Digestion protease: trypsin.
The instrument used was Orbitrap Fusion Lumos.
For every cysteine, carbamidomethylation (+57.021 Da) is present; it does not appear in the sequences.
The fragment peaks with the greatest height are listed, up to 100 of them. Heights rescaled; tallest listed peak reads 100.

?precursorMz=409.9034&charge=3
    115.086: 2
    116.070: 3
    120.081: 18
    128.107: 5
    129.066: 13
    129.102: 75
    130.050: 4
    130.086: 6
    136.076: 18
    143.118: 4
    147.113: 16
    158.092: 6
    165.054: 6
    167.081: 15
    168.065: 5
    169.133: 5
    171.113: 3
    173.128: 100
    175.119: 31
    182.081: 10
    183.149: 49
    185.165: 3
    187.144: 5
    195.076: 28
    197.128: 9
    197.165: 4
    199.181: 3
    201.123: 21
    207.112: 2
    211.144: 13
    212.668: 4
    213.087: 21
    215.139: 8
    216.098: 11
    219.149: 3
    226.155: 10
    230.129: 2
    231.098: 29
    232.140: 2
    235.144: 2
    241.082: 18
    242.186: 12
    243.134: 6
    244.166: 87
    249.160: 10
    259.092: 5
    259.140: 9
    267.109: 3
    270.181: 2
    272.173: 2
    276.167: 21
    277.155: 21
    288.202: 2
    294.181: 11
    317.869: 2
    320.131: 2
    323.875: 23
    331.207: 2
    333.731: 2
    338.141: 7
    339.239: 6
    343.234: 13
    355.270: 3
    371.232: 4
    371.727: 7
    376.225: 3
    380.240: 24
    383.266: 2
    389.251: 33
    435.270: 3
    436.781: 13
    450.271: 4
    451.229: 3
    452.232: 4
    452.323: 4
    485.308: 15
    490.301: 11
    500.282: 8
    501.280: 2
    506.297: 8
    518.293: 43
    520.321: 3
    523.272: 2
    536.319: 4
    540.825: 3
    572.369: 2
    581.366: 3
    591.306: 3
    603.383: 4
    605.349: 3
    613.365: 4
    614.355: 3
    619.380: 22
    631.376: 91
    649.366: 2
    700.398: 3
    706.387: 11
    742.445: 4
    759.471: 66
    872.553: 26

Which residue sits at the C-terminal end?
Arginine [R].

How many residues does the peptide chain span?
10 amino acid residues.

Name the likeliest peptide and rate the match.
EEPLKLEITR [confident]

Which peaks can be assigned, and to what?
y1-NH3 (158.092), y1 (175.119), a2 (231.098), b2-H2O (241.082), b2 (259.092), y2-NH3 (259.140), y2 (276.167), y8+++ (323.875), internal PLK (339.239), internal LKL (355.270), y6-H2O++ (371.232), y6-NH3++ (371.727), y6++ (380.240), y3 (389.251), y7++ (436.781), internal PLKL (452.323), y8++ (485.308), y4-H2O (500.282), y4 (518.293), y9-H2O++ (540.825), internal PLKLE (581.366), y5-H2O (613.365), y5-NH3 (614.355), y5 (631.376), y6-NH3 (742.445), y6 (759.471), y7 (872.553)